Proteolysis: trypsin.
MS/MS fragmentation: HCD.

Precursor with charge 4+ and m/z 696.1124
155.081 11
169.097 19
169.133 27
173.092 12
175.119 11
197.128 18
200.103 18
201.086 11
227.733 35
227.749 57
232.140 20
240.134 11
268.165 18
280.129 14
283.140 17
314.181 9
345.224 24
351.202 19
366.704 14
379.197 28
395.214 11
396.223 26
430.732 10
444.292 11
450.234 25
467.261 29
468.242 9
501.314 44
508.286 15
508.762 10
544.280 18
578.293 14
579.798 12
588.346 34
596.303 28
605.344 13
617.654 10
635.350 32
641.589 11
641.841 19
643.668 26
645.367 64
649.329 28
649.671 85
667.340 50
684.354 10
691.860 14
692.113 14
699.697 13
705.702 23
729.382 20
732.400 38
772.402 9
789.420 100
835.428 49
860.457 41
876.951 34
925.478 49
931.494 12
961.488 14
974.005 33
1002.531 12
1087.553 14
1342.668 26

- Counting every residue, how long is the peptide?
  Residues: 31.

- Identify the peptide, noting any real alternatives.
  EAPVAQAPAPPPGQKPAGDAAAGSGSGVLGR [near certain, 99%]

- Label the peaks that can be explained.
  789.42 y9, 649.67 y22^3+, 645.37 y7, 667.34 b7, 925.48 y21^2+, 835.43 b9, 501.31 y5, 860.46 y10, 732.40 y8, 876.95 y20^2+, 588.35 y6, 974.01 y22^2+, 467.26 PVAQA internal, 649.33 b7-H2O, 596.30 b6, 379.20 b4-H2O, 169.13 PV-CO internal, 396.22 PVAQ internal, 1342.67 y16, 450.23 b5-H2O, 345.22 y3, 705.70 y24^3+, 729.38 y25^3+, 232.14 y2, 169.10 AP internal, 197.13 PV internal, 268.17 APV internal, 200.10 AQ internal, 283.14 PGQ internal, 508.29 PPGQK internal, 692.11 p-NH3^4+ M+1, 366.70 y8^2+, 691.86 p-NH3^4+, 961.49 b21^2+, 578.29 b6-H2O, 280.13 b3-H2O, 605.34 PPPGQK internal, 1002.53 y12, 173.09 a2, 931.49 y11, 175.12 y1, 201.09 b2, 395.21 y9^2+, 444.29 y4, 240.13 APA internal, 155.08 PG internal, 430.73 y10^2+, 314.18 y7-H2O^2+, 468.24 b5

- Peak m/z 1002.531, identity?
  You are looking at y12 at m/z 1002.531, which corresponds to the last 12 residues (AAAGSGSGVLGR), charge 1+.